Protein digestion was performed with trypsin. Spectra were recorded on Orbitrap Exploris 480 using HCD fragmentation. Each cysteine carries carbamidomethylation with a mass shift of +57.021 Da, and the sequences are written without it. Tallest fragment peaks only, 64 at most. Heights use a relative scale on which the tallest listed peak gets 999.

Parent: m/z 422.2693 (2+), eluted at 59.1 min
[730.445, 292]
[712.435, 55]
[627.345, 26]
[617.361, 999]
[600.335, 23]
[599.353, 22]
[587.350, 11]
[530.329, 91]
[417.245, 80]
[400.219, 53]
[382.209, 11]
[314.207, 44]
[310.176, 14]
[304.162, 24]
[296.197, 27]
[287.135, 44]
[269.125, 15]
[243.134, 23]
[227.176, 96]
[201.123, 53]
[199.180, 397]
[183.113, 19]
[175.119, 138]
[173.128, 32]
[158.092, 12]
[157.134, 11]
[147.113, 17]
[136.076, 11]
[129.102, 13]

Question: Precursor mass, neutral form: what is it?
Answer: Result 842.524 Da; calc: (m/z − 1.00728) × 2.

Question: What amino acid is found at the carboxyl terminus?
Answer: R, that is, arginine.

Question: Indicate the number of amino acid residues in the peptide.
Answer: Its length is 7 residues.

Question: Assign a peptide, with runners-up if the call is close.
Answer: {"ILSLLER": "high, 99%"}

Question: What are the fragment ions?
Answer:
mz,ion
617.361,y5
199.180,a2
730.445,y6
175.119,y1
227.176,b2
530.329,y4
417.245,y3
712.435,y6-18
201.123,int. LS
400.219,y3-17
314.207,b3
287.135,y2-17
173.128,int. LS-28
296.197,b3-18
304.162,y2
243.134,int. LE
600.335,y5-17
599.353,y5-18
183.113,int. LS-18
158.092,y1-17

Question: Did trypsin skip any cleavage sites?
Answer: It has none.

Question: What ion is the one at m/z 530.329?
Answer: The ion observed at m/z 530.329 is y4. It represents the last 4 residues (LLER), charge 1+.

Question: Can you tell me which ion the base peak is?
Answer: That peak, m/z 617.361, is y5: the last 5 residues (SLLER), charge 1+.